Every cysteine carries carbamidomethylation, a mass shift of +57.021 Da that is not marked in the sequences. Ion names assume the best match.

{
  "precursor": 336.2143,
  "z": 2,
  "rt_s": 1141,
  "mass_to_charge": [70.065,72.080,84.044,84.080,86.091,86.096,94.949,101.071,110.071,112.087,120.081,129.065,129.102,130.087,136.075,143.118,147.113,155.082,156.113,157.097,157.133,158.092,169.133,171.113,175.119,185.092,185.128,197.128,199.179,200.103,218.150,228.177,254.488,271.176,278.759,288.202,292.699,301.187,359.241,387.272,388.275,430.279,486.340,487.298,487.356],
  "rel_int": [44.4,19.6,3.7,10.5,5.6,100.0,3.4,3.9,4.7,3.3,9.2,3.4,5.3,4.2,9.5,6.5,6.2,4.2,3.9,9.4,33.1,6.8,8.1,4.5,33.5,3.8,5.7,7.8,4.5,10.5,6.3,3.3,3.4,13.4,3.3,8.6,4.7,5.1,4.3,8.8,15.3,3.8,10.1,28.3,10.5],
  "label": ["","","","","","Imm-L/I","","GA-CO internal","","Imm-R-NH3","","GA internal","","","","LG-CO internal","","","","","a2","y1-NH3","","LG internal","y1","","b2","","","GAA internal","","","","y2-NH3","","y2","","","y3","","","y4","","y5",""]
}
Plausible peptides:
1) ALGAAIR (almost certain)
Modifications: none
Calculated monoisotopic mass: 670.4126 Da
Precursor error: +2.1 ppm
Intensity explained: 53%
Backbone bonds with an ion: 5 of 6
Precursor neutral mass: 670.414 Da

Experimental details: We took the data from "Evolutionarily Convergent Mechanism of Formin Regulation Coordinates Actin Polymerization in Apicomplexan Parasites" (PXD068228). Sample from Toxoplasma gondii ME49. The sample: strain: ME49; extract: in-gel tryptic digest. Proteins were subjected to digestion with trypsin. What were the spectra measured on? Orbitrap Eclipse.